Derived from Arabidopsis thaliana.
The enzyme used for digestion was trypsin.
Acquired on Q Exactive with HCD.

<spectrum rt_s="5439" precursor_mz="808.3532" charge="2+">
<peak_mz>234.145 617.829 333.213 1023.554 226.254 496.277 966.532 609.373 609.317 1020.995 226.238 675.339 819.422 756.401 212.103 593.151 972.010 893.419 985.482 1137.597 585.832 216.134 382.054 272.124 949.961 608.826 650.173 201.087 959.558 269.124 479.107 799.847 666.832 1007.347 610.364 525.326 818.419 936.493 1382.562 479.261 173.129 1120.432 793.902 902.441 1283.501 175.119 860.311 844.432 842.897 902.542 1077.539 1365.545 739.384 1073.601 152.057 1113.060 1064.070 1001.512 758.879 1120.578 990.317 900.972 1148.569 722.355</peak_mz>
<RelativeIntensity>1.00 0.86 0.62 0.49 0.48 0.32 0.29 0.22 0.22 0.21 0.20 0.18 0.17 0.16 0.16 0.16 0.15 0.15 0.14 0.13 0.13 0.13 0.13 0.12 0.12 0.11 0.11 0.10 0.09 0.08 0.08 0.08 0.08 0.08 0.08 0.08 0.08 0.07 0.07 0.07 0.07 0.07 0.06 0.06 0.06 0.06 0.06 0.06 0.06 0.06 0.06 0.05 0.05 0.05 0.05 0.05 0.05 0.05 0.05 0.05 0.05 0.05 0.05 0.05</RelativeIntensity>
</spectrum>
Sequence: NC[+47.9847]DPDGPLM[+15.9949]LYVSK
ID confidence: 85%
Mods: trioxidation on C2 and oxidation on M9 | Theoretical neutral mass: 1614.6906 Da | Precursor mass error: +0.8 ppm | Explained intensity: 45% | Bond coverage: 7 of 13 | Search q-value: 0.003 | Precursor neutral mass: 1614.692 Da | Residues whose order the peaks leave open: N1-D5, P7-L8, S13-K14
Annotated peaks: 234.15 is y2, 333.21 is y3, 1023.55 is y9, 496.28 is y4, 966.53 is y8, 609.32 is y11-H2O++, 756.40 is y6, 593.15 is b5, 216.13 is y2-H2O, 650.17 is b6, 959.56 is y9-CH4SO, 479.11 is int(C[+47.9847]DPD), 799.85 is p-NH3++, 666.83 is y12-H2O++, 1007.35 is b9, 1382.56 is b12, 1120.43 is b10, 1283.50 is b11, 860.31 is b8, 1365.55 is b12-NH3, 1120.58 is y10-H2O, 990.32 is b9-NH3